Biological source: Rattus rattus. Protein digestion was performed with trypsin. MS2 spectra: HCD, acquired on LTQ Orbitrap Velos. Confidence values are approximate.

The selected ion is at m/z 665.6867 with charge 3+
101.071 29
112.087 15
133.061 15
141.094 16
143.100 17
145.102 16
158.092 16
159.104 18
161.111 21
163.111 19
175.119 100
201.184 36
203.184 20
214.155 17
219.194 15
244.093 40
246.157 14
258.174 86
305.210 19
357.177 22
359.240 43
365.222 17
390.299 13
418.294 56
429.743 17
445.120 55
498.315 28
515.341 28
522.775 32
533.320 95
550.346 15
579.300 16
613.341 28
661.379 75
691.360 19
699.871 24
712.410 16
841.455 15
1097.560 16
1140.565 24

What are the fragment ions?
175.119  y1 +R
246.157  y2 +A
359.240  y3 +L
515.341  y4 +R
258.174  y4(2+)
365.222  y6(2+) +VD
429.743  y7(2+) +E
418.294  b1 +(+304.21)-I
533.320  b2 +D
661.379  b3 +Q
158.092  y1-NH3
498.315  y4-NH3
613.341  y5-NH3
712.410  y6-NH3
841.455  y7-NH3
390.299  a1
244.093  int(DQ)
357.177  int(DQI)
101.071  imm Q
112.087  imm R-NH3
305.210  cleaved tag

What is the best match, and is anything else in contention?
- (+304.21)-IDQISM(+15.99)EEVDRLAR (99%)

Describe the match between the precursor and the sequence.
The calculated m/z is 665.6876, so the error is -1.3 ppm.

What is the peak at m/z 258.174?
It is y4(2+) at m/z 258.174: the last 4 residues (RLAR), charge 2+.